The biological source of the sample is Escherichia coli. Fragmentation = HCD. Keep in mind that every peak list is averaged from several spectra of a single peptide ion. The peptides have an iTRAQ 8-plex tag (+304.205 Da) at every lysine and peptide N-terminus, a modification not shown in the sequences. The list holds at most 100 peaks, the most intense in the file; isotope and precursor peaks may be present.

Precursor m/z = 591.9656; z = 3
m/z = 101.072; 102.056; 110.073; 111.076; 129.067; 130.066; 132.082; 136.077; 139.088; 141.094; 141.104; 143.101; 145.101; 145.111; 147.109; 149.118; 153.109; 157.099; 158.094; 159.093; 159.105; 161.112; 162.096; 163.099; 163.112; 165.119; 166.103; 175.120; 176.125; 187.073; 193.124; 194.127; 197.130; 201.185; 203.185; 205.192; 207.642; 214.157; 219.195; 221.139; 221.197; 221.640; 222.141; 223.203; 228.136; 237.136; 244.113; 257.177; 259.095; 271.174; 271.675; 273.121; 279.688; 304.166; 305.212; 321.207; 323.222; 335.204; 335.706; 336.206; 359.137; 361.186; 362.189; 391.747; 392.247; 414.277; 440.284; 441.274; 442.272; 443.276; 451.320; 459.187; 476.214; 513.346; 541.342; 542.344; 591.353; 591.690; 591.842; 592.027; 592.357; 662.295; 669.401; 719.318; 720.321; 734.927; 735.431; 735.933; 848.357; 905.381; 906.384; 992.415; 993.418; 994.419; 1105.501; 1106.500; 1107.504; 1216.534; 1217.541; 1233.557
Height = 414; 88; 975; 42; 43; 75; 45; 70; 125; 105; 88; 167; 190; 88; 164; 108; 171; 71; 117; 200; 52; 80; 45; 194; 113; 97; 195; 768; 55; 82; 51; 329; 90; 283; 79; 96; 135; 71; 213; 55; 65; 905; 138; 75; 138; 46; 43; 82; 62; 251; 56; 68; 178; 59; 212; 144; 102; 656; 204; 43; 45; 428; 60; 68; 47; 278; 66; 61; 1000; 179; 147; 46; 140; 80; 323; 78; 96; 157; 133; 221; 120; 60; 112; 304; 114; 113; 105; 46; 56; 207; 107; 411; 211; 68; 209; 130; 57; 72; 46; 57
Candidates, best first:
* HVQLSGEGWDADR: firm
Mods: only the fixed ones | Theoretical neutral mass: 1772.8749 Da | Intensity explained: 64% | Bond coverage: 11 of 12
Annotation: 442.272 b1; 110.073 immonium H; 221.640 b1++; 175.120 y1; 335.204 b3++; 361.186 y3; 101.072 immonium Q; 992.415 y9; 541.342 b2; 719.318 y6; 414.277 a1; 271.174 b2++; 305.212 intact tag; 993.418 y9 M+1; 1105.501 y10; 905.381 y8; 335.706 b3++ M+1; 159.093 immonium W; 443.276 b1 M+1; 476.214 y4; 222.141 b1++ M+1; 228.136 internal VQ; 1106.500 y10 M+1; 158.094 y1-NH3; 720.321 y6 M+1; 669.401 b3; 906.384 y8 M+1; 102.056 immonium E; 187.073 internal GE; 513.346 a2; 542.344 b2 M+1; 1216.534 y11-NH3; 391.747 b4++; 994.419 y9 M+2; 273.121 y2-NH3; 362.189 y3 M+1; 662.295 y5; 1107.504 y10 M+2; 1233.557 y11; 271.675 b2++ M+1; 848.357 y7; 176.125 y1 M+1; 392.247 b4++ M+1; 1217.541 y11-NH3 M+1; 459.187 y4-NH3; 359.137 internal GWD; 244.113 internal GW; 336.206 b3++ M+2; 111.076 immonium H M+1